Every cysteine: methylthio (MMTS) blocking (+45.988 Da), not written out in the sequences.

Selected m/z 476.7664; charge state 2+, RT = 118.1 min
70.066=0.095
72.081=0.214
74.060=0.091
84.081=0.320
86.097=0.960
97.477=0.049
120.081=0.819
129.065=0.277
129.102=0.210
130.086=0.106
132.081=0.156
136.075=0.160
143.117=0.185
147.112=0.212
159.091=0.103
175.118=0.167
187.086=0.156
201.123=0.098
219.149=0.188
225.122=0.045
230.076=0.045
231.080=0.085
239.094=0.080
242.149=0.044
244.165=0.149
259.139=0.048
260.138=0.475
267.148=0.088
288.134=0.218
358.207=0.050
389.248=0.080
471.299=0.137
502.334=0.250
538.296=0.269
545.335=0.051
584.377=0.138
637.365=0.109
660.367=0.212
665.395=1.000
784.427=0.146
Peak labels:
a1	74.060
immonium L/I	86.097
immonium Y	136.075
immonium W	159.091
y1	175.118
y2-NH3	259.139
a2	260.138
b2	288.134
y3	389.248
y4	502.334
y5	665.395
Peptide matches: {"TWYLLTR": "almost certain, 99%"}
Molecular formula: C46H69N11O11
Calculated mass: 951.5178 Da
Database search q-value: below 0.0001
Protein: Protein BCH1 (BCH1, Q05029)
Species: Saccharomyces cerevisiae
Precursor neutral mass: 951.518 Da
Residues whose order the peaks leave open: T1-W2, L5-T6

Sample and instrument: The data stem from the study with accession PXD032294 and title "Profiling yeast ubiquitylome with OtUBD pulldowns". This sample is of Saccharomyces cerevisiae origin. The sample: material: whole cell lysate, affinity pulldown eluate; medium: YPD; time: mid-exponential phase. Proteolysis: trypsin. Spectrometer: Q Exactive.